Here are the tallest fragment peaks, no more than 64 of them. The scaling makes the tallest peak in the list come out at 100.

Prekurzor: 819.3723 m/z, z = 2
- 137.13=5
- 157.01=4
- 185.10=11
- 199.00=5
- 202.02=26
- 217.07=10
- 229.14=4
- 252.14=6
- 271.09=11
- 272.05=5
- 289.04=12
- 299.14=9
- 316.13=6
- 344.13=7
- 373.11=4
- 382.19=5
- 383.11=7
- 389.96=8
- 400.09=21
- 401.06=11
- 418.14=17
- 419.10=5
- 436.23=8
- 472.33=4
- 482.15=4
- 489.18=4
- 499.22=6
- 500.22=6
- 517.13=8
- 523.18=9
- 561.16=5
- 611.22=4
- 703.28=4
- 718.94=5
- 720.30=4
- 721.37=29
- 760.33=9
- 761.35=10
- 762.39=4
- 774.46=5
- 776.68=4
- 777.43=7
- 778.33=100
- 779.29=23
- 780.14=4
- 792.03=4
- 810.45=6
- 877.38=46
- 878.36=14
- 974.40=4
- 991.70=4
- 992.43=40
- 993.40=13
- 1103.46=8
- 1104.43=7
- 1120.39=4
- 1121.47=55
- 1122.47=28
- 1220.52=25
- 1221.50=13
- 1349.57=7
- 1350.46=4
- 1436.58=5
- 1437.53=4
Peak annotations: 185.10: y1 +R[+10.0083]; 299.14: y2 +N; 436.23: y3 +H; 523.18: y4 +S; 721.37: y6 +PT; 778.33: y7 +G; 877.38: y8 +V; 992.43: y9 +D; 1121.47: y10 +E; 561.16: y10++; 1220.52: y11 +V; 1349.57: y12 +E; 202.02: b2 +SN; 289.04: b3 +S; 418.14: b4 +E; 517.13: b5 +V; 703.28: y6-H2O; 760.33: y7-H2O; 974.40: y9-H2O; 1103.46: y10-H2O; 271.09: b3-H2O; 400.09: b4-H2O; 499.22: b5-H2O; 500.22: b5-NH3; 489.18: a5; 761.35: b7 or y7-NH3; 810.45: parent-H2O++; 779.29: y7 isotope; 878.36: y8 isotope; 993.40: y9 isotope; 1122.47: y10 isotope; 1221.50: y11 isotope; 1350.46: y12 isotope
Assignment: SNSEVEDVGPTSHNR[+10.0083] (confidence 99%)
Chemical formula: C58[13C]6H102N18[15N]4O28; Theoretical neutral mass: 1636.7317 Da; Bond coverage: 12 of 14; Order not shown by the fragments: S1-N2, P10-T11

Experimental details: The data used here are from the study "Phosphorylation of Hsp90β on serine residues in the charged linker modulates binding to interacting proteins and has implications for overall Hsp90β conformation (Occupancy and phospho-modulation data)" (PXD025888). Origin (species): Homo sapiens. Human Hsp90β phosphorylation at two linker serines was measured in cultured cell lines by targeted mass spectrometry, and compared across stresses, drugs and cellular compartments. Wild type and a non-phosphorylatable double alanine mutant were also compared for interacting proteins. For these measurements the instrument was Orbitrap Fusion. Fragment masses are of low resolution, good to about 0.5 m/z.